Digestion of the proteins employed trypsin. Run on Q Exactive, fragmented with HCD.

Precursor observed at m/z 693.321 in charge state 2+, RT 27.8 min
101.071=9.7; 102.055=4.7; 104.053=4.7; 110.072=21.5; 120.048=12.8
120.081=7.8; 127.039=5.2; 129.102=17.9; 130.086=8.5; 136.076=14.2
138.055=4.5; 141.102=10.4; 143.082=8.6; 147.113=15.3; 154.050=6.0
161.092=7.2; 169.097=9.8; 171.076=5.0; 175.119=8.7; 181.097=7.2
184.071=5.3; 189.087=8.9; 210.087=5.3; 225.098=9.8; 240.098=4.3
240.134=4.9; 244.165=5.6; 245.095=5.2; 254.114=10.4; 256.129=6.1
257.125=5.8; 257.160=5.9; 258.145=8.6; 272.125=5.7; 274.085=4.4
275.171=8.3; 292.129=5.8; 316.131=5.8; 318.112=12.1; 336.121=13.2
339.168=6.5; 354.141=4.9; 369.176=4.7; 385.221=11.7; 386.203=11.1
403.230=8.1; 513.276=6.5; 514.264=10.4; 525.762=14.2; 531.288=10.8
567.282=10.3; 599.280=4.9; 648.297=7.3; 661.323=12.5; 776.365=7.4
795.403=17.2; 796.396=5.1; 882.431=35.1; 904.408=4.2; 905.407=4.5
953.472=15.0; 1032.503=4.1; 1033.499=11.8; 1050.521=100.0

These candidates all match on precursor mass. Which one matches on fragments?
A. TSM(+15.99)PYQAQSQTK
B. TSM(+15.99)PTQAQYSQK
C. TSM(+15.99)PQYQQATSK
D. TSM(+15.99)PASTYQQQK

D.

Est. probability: 99%
Peak identities: 101.071 [imm(Q)]; 104.053 [imm(M)]; 129.102 [y1-H2O]; 130.086 [y1-NH3]; 136.076 [imm(Y)]; 141.102 [internal PA-CO]; 147.113 [y1]; 161.092 [a2]; 169.097 [internal PA]; 171.076 [b2-H2O]; 189.087 [b2]; 245.095 [internal M(+15.99)P]; 256.129 [internal PAS]; 257.125 [internal QQ]; 257.160 [y2-H2O]; 258.145 [y2-NH3]; 272.125 [b3-CH4SO]; 275.171 [y2]; 292.129 [internal YQ]; 316.131 [internal M(+15.99)PA]; 318.112 [b3-H2O]; 336.121 [b3]; 369.176 [b4-CH4SO]; 385.221 [y3-H2O]; 386.203 [y3-NH3]; 403.230 [y3]; 513.276 [y4-H2O]; 514.264 [y4-NH3]; 525.762 [y9++]; 531.288 [y4]; 567.282 [y10-CH4SO++]; 599.280 [y10++]; 648.297 [internal PASTYQ]; 661.323 [parent-CH4SO++]; 795.403 [y6]; 882.431 [y7]; 953.472 [y8]; 1032.503 [y9-H2O]; 1033.499 [y9-NH3]; 1050.521 [y9]